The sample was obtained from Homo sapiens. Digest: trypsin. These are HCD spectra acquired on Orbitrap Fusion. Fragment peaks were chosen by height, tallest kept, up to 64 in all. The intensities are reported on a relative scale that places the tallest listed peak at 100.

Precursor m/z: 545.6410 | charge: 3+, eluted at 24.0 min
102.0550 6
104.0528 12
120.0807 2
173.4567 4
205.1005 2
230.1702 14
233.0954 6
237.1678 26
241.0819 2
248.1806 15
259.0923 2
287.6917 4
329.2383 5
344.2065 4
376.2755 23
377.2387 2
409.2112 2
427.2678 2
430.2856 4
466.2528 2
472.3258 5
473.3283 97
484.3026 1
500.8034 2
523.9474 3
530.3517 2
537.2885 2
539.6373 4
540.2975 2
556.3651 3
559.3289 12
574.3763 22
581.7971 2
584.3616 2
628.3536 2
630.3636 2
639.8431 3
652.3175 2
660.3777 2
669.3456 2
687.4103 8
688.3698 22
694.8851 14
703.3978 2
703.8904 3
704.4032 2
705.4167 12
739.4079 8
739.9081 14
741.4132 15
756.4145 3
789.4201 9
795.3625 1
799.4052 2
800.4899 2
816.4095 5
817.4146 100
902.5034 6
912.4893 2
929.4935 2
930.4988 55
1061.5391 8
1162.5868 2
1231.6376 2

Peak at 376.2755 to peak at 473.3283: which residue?
The step is 97.0528; proline (P) has residue mass 97.0528 and matches it.

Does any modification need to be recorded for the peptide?
Yes, this peptide has a TMT 6/10/11-plex tag on the N-terminus and a TMT 6/10/11-plex tag on K10.

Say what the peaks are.
102.0550	immonium E
104.0528	immonium M
205.1005	internal-MT-CO
230.1702	whole tag
233.0954	internal-MT
237.1678	y2^2+
241.0819	internal-EE-H2O
259.0923	internal-EE
287.6917	y3^2+
329.2383	b1
344.2065	y4-H2O^2+
376.2755	y1
430.2856	b2
473.3283	y2
539.6373	precursor-H2O^3+
556.3651	y3-H2O
559.3289	b3
574.3763	y3
660.3777	a4
687.4103	y4-H2O
688.3698	b4
705.4167	y4
789.4201	a5
799.4052	b5-H2O
800.4899	y5-H2O
817.4146	b5
902.5034	a6
912.4893	b6-H2O
930.4988	b6
1061.5391	b7
1162.5868	b8

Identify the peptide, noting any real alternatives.
(tmt)-VTEEELMTPK(tmt), 0.99

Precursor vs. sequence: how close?
A theoretical m/z of 545.6407 puts the error at +0.6 ppm.

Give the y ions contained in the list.
y1, y2, y3 and y4.

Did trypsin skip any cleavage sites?
No missed sites.

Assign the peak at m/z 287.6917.
The signal at m/z 287.6917 is annotated y3^2+: the last 3 residues (TPK), charge 2+.